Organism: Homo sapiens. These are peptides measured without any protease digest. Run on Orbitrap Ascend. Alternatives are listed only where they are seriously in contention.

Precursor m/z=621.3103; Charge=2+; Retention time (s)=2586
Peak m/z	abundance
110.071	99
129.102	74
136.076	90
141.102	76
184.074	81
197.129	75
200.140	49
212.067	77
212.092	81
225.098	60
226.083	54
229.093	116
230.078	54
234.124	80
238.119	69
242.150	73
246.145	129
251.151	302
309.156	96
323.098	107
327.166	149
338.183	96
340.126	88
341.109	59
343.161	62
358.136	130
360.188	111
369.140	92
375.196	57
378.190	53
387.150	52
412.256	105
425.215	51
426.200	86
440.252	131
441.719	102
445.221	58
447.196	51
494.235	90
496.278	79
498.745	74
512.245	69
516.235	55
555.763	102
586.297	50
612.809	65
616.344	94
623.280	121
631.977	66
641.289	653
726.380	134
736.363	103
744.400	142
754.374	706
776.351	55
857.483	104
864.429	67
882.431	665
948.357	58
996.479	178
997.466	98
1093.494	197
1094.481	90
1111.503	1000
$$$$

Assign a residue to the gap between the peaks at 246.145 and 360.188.
The gap is 114.043, which matches asparagine (N), residue mass 114.043.

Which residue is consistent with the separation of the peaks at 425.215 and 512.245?
The observed gap, 87.030, agrees with the residue mass of serine (S), 87.032.

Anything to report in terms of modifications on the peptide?
No modifications to list.

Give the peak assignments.
y10-NH3 (1111.503) | b7 (754.374) | b8 (882.431) | b6 (641.289) | b2 (251.151) | b10-NH3 (1093.494) | b9 (996.479) | a7 (726.380) | y2 (246.145) | b6-H2O (623.280) | NN internal (229.093) | y3 (360.188) | b7-H2O (736.363) | b8^2 (441.719) | b10^2 (555.763) | H immonium (110.071) | b3 (338.183) | b5-H2O (494.235) | b9^2 (498.745) | IQ internal (242.150) | b5 (512.245) | b8-H2O (864.429) | y3-NH3 (343.161) | HS internal (225.098) | b4 (425.215)

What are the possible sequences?
IHSSSEIQNNI - 99%